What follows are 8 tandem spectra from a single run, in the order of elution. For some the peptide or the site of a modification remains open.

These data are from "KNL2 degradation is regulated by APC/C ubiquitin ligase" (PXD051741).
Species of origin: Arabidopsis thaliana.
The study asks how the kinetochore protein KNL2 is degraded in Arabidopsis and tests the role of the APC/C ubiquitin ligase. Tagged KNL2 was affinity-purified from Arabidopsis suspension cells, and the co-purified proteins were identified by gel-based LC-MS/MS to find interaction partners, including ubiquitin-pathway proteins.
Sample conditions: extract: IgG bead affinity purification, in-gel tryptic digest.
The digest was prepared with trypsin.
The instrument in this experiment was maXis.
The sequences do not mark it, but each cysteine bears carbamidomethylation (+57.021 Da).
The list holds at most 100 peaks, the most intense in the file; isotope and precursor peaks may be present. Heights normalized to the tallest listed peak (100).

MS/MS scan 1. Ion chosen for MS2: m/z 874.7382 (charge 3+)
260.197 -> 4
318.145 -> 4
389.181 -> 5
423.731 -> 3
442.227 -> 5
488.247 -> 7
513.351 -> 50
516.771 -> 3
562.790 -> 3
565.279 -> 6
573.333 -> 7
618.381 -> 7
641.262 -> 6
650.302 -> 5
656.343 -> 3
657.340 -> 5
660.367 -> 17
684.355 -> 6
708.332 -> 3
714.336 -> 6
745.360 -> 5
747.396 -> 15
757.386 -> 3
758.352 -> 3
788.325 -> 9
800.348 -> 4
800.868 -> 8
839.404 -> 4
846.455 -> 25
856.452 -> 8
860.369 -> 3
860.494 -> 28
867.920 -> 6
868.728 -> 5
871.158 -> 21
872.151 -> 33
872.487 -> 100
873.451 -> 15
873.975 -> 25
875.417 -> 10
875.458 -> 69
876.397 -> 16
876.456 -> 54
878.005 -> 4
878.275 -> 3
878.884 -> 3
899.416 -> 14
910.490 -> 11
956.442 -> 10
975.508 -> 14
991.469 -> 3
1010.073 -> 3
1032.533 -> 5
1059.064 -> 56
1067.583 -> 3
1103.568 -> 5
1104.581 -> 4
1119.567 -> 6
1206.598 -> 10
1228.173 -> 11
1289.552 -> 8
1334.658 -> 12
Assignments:
260.197: y2
318.145: b3-H2O
573.333: y5
641.262: b6
660.367: y6
747.396: y7
788.325: b7
860.494: y8
868.728: parent-H2O³⁺
975.508: y9
991.469: y19²⁺
1103.568: y10
1289.552: b13
Top hit: FTSSM[Oxidation]AFGSATGQTEQDLSSANQLK
Reliability: strong, 90%
Share of listed intensity explained: 16%
Cleavages seen: 10 of 24
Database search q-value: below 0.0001

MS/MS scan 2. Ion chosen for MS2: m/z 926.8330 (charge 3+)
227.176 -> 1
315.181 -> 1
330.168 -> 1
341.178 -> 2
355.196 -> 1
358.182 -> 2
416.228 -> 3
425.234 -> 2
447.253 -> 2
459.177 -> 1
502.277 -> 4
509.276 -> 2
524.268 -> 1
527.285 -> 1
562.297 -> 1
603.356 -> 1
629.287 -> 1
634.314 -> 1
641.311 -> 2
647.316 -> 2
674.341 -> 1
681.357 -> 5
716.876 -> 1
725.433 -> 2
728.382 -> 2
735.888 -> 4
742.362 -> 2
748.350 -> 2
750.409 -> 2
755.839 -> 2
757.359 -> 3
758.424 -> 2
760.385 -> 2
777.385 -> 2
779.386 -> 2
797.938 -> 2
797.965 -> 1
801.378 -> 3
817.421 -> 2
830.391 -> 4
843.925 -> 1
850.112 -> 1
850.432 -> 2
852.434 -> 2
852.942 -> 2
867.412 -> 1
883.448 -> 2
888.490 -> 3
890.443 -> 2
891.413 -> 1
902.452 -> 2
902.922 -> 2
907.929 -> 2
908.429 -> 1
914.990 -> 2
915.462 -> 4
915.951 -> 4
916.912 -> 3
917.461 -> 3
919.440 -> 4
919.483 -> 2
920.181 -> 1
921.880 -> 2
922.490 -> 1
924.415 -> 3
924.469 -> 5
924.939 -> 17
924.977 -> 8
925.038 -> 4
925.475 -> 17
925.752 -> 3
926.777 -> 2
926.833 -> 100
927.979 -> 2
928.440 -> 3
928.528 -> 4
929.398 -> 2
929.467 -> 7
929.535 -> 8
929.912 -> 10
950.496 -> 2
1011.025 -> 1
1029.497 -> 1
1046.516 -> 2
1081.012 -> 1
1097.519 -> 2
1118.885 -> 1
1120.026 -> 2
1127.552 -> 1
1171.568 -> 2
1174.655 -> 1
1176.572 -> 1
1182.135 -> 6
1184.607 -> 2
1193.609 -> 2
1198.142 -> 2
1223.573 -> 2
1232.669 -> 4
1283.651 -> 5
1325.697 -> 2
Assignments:
315.181: b2
416.228: b3
725.433: b6
797.965: b14²⁺
888.490: b7
914.990: b16²⁺
926.833: parent³⁺
950.496: y8
1182.135: y21²⁺
1184.607: y10
1232.669: y22²⁺
1325.697: y23²⁺
Top hit: KWTPIVYPKPDGVLSFDVPTSLYR
Reliability: strong, 90%
Share of listed intensity explained: 35%
Cleavages seen: 7 of 23
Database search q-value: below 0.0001

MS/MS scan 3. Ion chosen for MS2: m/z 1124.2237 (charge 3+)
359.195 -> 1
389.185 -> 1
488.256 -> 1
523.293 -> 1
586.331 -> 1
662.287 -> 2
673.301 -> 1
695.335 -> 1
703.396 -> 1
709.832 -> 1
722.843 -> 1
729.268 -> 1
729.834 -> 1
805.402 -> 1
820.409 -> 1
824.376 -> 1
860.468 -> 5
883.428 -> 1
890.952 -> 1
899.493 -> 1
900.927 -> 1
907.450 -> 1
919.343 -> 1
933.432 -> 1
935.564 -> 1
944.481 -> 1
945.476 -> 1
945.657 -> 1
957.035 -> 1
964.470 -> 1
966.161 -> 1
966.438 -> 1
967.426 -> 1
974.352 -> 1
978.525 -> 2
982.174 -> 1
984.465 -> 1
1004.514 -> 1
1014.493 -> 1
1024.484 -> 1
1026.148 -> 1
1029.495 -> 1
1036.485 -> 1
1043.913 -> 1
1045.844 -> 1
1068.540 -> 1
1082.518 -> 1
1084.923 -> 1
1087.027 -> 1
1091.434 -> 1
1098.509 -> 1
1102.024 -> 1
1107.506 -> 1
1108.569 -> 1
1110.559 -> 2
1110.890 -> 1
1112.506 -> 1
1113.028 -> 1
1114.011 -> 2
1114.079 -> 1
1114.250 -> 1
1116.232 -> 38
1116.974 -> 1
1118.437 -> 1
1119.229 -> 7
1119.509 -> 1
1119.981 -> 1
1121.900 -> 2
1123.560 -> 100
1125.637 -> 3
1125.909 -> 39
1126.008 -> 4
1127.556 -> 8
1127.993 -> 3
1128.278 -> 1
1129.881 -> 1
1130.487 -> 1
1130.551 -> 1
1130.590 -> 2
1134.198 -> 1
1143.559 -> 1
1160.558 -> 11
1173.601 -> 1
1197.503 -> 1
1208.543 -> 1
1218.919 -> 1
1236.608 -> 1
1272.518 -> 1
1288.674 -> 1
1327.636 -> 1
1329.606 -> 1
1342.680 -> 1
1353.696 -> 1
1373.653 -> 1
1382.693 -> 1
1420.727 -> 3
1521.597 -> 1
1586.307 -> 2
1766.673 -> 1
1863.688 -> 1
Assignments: no assignments
Top hit: no peptide assigned

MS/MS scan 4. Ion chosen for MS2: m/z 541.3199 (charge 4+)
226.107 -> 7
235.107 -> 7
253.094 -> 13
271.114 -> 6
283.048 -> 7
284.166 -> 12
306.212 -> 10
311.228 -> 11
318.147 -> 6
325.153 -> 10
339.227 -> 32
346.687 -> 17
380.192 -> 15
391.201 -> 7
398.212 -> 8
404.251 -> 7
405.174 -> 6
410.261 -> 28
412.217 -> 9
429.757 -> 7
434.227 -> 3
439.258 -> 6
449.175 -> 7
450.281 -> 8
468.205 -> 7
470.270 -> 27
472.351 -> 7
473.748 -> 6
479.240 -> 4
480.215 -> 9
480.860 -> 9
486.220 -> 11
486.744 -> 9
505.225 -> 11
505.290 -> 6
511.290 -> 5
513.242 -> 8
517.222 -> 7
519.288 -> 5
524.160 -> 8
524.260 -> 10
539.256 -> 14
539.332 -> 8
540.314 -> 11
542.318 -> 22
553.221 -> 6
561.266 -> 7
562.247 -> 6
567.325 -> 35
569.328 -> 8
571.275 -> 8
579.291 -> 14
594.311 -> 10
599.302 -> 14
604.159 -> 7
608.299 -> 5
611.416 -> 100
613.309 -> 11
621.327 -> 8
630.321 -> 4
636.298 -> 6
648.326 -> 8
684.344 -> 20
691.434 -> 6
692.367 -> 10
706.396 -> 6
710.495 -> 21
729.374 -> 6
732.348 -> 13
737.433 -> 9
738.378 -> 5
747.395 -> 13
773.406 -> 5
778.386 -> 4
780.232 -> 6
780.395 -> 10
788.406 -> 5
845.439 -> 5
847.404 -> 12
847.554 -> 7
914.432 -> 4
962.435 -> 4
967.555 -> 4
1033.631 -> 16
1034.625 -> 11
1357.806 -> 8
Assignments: no assignments
Top hit: no reliable match

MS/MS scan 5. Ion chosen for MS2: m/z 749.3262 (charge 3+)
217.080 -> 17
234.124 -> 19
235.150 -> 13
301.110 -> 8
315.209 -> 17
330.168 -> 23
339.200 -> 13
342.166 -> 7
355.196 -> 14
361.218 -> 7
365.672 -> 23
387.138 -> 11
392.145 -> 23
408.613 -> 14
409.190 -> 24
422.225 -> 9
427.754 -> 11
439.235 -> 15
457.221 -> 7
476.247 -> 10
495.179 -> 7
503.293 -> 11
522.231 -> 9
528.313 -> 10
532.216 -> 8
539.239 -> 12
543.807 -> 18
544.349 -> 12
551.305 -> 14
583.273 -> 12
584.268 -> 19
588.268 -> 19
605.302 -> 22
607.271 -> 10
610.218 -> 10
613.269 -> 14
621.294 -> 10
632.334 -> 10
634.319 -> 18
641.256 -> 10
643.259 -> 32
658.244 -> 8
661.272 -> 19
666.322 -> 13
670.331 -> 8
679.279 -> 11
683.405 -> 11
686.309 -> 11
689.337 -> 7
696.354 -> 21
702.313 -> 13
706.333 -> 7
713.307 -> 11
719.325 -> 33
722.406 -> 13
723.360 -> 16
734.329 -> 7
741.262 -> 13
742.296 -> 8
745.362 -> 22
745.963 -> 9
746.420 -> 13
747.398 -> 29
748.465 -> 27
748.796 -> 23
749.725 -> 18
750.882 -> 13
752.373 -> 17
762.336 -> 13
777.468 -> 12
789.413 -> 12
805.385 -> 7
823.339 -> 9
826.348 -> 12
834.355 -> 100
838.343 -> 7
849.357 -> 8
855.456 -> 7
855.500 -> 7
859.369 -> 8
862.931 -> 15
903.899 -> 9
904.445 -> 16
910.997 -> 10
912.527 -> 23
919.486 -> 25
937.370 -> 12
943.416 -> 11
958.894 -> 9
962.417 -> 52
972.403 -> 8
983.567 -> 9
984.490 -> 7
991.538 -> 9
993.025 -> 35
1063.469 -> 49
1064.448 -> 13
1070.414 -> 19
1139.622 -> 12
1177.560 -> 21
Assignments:
217.080: b2
330.168: b3
361.218: y3
392.145: int(FED)
476.247: y4
661.272: b6-H2O
679.279: b6
702.313: y6-NH3
719.325: y6
826.348: b7
834.355: y7
937.370: b8-H2O
958.894: y16²⁺
962.417: y8
1063.469: y9
1064.448: y18-NH3²⁺
1070.414: b9
Top hit: TDIMSMFEDLTQDDQDSVR
Reliability: very strong, 99%
Share of listed intensity explained: 27%
Cleavages seen: 11 of 18
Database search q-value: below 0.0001

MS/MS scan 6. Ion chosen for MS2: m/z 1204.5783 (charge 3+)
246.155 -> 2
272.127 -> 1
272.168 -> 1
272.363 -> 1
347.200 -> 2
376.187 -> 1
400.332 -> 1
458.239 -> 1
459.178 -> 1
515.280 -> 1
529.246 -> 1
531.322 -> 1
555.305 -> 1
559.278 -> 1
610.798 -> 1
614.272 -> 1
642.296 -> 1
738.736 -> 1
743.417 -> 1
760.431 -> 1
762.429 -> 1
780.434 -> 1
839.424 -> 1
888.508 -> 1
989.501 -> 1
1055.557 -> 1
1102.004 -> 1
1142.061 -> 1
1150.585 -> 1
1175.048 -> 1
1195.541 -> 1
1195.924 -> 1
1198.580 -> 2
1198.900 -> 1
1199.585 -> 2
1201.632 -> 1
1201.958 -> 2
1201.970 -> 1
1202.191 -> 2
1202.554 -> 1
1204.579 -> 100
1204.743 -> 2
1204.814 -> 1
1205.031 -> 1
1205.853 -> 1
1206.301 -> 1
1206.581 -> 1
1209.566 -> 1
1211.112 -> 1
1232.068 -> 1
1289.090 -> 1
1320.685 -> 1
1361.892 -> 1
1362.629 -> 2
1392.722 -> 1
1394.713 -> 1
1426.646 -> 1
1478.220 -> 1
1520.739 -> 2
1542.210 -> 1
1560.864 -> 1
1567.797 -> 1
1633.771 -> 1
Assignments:
246.155: y2
347.200: y3
376.187: int(LDF)
459.178: b5
531.322: y5
743.417: y7-NH3
760.431: y7
839.424: y15²⁺
1102.004: b21-NH3²⁺
1150.585: y10
1175.048: b22²⁺
1198.580: parent-H2O³⁺
1198.900: parent-NH3³⁺
1204.579: parent³⁺
1289.090: b24²⁺
1362.629: b25²⁺
1392.722: y12
1426.646: b26²⁺
1520.739: y27²⁺
Top hit: GATNDISGMEQILETMKDEGVELDFQTQALTAR
Reliability: strong, 90%
Share of listed intensity explained: 76%
Cleavages seen: 12 of 32
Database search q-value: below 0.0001

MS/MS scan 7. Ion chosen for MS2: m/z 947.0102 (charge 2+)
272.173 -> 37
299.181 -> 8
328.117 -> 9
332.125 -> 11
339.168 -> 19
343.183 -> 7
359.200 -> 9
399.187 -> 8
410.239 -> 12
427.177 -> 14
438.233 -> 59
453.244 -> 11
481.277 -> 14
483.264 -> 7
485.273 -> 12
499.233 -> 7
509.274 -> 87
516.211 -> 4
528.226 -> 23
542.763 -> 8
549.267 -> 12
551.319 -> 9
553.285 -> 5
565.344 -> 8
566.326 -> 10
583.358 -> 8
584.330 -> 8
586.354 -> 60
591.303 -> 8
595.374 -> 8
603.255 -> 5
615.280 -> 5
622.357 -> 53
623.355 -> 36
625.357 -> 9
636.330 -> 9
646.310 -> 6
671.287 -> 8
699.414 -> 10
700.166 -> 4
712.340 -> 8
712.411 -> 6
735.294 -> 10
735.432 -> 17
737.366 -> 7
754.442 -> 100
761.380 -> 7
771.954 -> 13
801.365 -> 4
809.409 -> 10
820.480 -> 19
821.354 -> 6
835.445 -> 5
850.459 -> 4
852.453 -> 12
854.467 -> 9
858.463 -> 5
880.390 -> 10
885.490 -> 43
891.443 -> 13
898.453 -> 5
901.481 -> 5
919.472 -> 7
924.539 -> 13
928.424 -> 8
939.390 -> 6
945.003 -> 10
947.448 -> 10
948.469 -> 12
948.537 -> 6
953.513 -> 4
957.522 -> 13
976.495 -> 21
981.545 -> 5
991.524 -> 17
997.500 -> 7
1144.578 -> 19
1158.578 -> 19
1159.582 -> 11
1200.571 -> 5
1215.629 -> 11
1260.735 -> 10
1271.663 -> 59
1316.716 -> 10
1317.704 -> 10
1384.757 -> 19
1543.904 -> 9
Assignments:
339.168: b3
410.239: a4
438.233: b4
481.277: a5
509.274: b5
551.319: int(PAPTLA)
586.354: y6
622.357: b6
623.355: b6 M+1
636.330: y13²⁺
735.432: b7
754.442: y8
850.459: b8
885.490: y9
919.472: b9-H2O
991.524: b10-NH3
1158.578: y12
1159.582: y12 M+1
1271.663: y13
1384.757: y14
Top hit: [Gln->pyro-Glu]-QNIVAILDSAMPAPTLAGK
Reliability: very strong, 99%
Share of listed intensity explained: 51%
Cleavages seen: 9 of 18
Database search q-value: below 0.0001

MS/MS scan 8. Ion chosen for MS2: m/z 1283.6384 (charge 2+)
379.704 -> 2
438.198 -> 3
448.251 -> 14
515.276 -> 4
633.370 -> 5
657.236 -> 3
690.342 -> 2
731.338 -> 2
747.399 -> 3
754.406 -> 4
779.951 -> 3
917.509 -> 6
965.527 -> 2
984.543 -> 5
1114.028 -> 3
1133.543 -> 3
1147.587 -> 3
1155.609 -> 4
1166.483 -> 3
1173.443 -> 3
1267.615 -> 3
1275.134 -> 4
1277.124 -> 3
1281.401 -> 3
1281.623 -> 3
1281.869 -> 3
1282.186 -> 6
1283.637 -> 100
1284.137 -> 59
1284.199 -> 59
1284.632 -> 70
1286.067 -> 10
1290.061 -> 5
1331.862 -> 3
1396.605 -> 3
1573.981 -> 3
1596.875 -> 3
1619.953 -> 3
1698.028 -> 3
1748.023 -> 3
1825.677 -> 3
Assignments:
448.251: y4
747.399: y7
754.406: b7
917.509: y9
1147.587: y11
1275.134: parent-NH3²⁺
1283.637: parent²⁺
1284.137: parent²⁺ M+1
1284.632: parent²⁺ M+2
Top hit: EPATLLEYSMNAVTEGIDAIATTR
Reliability: weak, 60%